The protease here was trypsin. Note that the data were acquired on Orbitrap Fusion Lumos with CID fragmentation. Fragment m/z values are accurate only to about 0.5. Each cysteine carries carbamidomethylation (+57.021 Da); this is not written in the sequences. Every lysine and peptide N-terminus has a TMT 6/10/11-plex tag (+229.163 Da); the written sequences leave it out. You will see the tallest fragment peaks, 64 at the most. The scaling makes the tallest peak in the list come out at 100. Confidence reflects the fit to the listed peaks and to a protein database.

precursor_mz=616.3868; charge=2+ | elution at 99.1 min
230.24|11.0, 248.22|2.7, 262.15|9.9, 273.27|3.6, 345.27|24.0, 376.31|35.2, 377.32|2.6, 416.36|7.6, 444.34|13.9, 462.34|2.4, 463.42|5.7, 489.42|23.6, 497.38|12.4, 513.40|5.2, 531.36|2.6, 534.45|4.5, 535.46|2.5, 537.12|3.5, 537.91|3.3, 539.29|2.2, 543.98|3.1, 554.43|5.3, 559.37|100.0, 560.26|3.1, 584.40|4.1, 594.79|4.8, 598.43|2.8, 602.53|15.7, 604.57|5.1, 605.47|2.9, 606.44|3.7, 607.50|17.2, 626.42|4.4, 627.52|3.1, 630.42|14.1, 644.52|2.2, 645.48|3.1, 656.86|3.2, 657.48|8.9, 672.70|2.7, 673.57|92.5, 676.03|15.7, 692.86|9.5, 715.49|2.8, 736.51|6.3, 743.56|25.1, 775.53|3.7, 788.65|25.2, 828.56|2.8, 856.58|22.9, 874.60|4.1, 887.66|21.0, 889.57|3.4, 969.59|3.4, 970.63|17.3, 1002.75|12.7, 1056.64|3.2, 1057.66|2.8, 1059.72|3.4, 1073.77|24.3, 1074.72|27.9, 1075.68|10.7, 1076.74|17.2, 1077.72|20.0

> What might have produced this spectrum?
1) DVDALLK | confident

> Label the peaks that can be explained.
y1 = 376.31; y2 = 489.42; y3 = 602.53; y4 = 673.57; y5 = 788.65; y6 = 887.66; b1 = 345.27; b2 = 444.34; b3 = 559.37; b4 = 630.42; b5 = 743.56; b6 = 856.58; a2 = 416.36; a3 = 531.36; a5 = 715.49; a6 = 828.56; p-H2O^2+ = 607.50; y1 isotope = 377.32; b3 isotope = 560.26

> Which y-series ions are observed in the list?
y1, y2, y3, y4, y5 and y6.

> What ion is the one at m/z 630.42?
The ion at m/z 630.42 is b4, corresponding to the first 4 residues (DVDA), charge 1+.

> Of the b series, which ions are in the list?
b1, b2, b3, b4, b5 and b6.